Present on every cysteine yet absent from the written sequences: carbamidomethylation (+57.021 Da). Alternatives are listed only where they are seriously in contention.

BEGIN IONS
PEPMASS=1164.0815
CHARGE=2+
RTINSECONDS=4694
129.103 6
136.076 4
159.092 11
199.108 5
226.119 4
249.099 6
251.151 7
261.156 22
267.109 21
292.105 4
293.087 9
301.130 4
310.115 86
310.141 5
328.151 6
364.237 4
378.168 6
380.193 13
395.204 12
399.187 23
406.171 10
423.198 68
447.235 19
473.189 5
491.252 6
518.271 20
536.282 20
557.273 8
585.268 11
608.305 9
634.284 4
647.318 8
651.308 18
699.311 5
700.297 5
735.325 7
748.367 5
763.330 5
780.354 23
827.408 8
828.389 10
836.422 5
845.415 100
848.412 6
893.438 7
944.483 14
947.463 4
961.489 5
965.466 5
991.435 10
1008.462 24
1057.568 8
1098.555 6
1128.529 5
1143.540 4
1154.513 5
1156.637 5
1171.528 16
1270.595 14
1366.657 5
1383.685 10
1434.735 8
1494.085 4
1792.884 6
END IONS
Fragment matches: y(2) (261.156), y(3) (447.235), y(4) (518.271), y(5) (647.318), y(6) (748.367), y(7) (845.415), y(8) (944.483), y(9) (1057.568), y(10) (1156.637), y(12) (1434.735), b(2) (310.115), b(3) (423.198), b(4) (536.282), b(5) (651.308), b(6) (780.354), b(7) (893.438), b(8) (1008.462), b(9) (1171.528), b(10) (1270.595), b(11) (1383.685), y(1)-H2O (129.103), y(7)-H2O (827.408), y(7)-NH3 (828.389), b(2)-H2O (292.105), a(3) (395.204), a(9) (1143.540), int(PT) (199.108), int(HL) (251.151), int(WN) (301.130), int(PTE-H2O) (310.141), int(PTE) (328.151), int(HLI) (364.237), int(DYV) (378.168), int(PTEA) (399.187), int(DELD) (473.189), int(LDYV) (491.252), int(PTEAW) (585.268), int(PTEAWN) (699.311), Y immonium (136.076), W immonium (159.092)
First choice: [Carbamyl]-EHLIDELDYVLVPTEAWNK - 99%
Chemical formula: C106H159N25O34
Theoretical neutral mass: 2326.1481 Da
Precursor error: +0.1 ppm
Backbone bonds with an ion: 16 of 18
From protein: Ubiquitin carboxyl-terminal hydrolase 4 (USP4, Q13107)
Position in protein: 85-103
Species: Homo sapiens
Precursor neutral mass: 2326.148 Da
Order not shown by the fragments: E1-H2, N18-K19

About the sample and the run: The material is from Homo sapiens. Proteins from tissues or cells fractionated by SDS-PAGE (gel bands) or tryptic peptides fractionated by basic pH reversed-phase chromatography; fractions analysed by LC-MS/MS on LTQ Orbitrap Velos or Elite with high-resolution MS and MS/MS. Sample details: clinical group: histologically normal; time: adult; material: CD4+ T cells; extract: basic reversed-phase peptide fractionation; method: basic reversed-phase fractionation, LTQ Orbitrap Elite; fraction: 10. Cleavage enzyme: trypsin. The technique used to fragment the peptides was HCD.